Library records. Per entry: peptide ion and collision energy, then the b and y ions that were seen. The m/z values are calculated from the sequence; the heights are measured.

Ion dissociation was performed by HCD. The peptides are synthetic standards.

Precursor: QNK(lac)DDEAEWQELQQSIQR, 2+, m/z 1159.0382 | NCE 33
(175.119 m/z, 348) <y1>
(243.109 m/z, 176) <b2>
(303.178 m/z, 287) <y2>
(416.262 m/z, 162) <y3>
(443.225 m/z, 156) <b3>
(503.294 m/z, 411) <y4>
(631.352 m/z, 396) <y5>
(759.411 m/z, 648) <y6>
(872.495 m/z, 582) <y7>
(1001.537 m/z, 687) <y8>
(1129.596 m/z, 748) <y9>
(1315.675 m/z, 1000) <y10>
(1444.718 m/z, 660) <y11>
(1515.755 m/z, 461) <y12>
(1644.798 m/z, 263) <y13>
(1874.852 m/z, 196) <y15>

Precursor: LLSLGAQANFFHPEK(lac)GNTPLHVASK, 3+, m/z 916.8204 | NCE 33
(227.175 m/z, 731) <b2>
(234.145 m/z, 89) <y2>
(305.182 m/z, 198) <y3>
(314.207 m/z, 629) <b3>
(404.250 m/z, 190) <y4>
(541.309 m/z, 252) <y5>
(725.388 m/z, 243) <y13(2+)>
(751.446 m/z, 385) <y7>
(793.918 m/z, 231) <y14(2+)>
(852.494 m/z, 61) <y8>
(940.986 m/z, 122) <y16(2+)>
(998.008 m/z, 313) <y17(2+)>
(1023.558 m/z, 127) <y10>
(1033.526 m/z, 477) <y18(2+)>
(1097.556 m/z, 244) <y19(2+)>
(1133.074 m/z, 221) <y20(2+)>
(1161.585 m/z, 885) <y21(2+)>
(1218.127 m/z, 135) <y22(2+)>
(1223.674 m/z, 166) <y11>
(1261.643 m/z, 456) <y23(2+)>
(1352.717 m/z, 70) <y12>
(1449.770 m/z, 1000) <y13>
(1586.828 m/z, 230) <y14>
(1733.897 m/z, 90) <y15>

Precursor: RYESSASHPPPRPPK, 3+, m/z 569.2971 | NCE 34
(297.690 m/z, 32) <y5(2+)>
(341.218 m/z, 37) <y3>
(346.216 m/z, 521) <y6(2+)>
(394.742 m/z, 618) <y7(2+)>
(459.707 m/z, 144) <b8(2+)>
(594.372 m/z, 292) <y5>
(691.425 m/z, 658) <y6>
(694.315 m/z, 140) <b6>
(781.348 m/z, 676) <b7>
(788.478 m/z, 1000) <y7>
(918.406 m/z, 542) <b8>

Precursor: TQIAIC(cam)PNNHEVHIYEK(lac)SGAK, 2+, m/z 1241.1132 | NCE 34
(230.114 m/z, 1000) <b2>
(275.171 m/z, 144) <y3>
(343.198 m/z, 557) <b3>
(362.203 m/z, 247) <y4>
(414.235 m/z, 580) <b4>
(527.319 m/z, 128) <b5>
(562.320 m/z, 209) <y5>
(691.362 m/z, 133) <y6>
(854.425 m/z, 338) <y7>
(897.942 m/z, 153) <y15(2+)>
(967.509 m/z, 99) <y8>
(1104.568 m/z, 239) <y9>
(1203.637 m/z, 109) <y10>
(1332.679 m/z, 100) <y11>
(1469.738 m/z, 70) <y12>
(1794.877 m/z, 198) <y15>

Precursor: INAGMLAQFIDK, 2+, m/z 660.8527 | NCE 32
(147.113 m/z, 171) <y1>
(228.134 m/z, 1000) <b2>
(262.140 m/z, 275) <y2>
(299.171 m/z, 222) <b3>
(356.193 m/z, 114) <b4>
(361.198 m/z, 3) <y6(2+)>
(375.224 m/z, 172) <y3>
(417.740 m/z, 13) <y7(2+)>
(483.260 m/z, 43) <y8(2+)>
(487.233 m/z, 103) <b5>
(511.771 m/z, 2) <y9(2+)>
(522.292 m/z, 259) <y4>
(547.289 m/z, 10) <y10(2+)>
(650.351 m/z, 121) <y5>
(721.388 m/z, 375) <y6>
(834.472 m/z, 363) <y7>
(946.482 m/z, 21) <b9>
(965.512 m/z, 175) <y8>
(1022.534 m/z, 396) <y9>
(1059.566 m/z, 2) <b10>
(1093.571 m/z, 305) <y10>
(1207.614 m/z, 107) <y11>

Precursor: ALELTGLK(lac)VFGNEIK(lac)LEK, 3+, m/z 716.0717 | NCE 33
(147.113 m/z, 201) <y1>
(185.128 m/z, 903) <b2>
(276.155 m/z, 152) <y2>
(314.171 m/z, 363) <b3>
(351.723 m/z, 14) <y5(2+)>
(389.239 m/z, 250) <y3>
(427.255 m/z, 88) <b4>
(449.766 m/z, 30) <b8(2+)>
(528.303 m/z, 88) <b5>
(575.311 m/z, 58) <y9(2+)>
(585.324 m/z, 145) <b6>
(589.356 m/z, 496) <y4>
(698.408 m/z, 206) <b7>
(702.440 m/z, 336) <y5>
(724.903 m/z, 18) <y11(2+)>
(831.482 m/z, 166) <y6>
(898.524 m/z, 160) <b8>
(945.525 m/z, 237) <y7>
(997.593 m/z, 60) <b9>
(1002.547 m/z, 911) <y8>
(1149.615 m/z, 1000) <y9>
(1248.683 m/z, 458) <y10>
(1444.768 m/z, 18) <b13>
(1448.800 m/z, 76) <y11>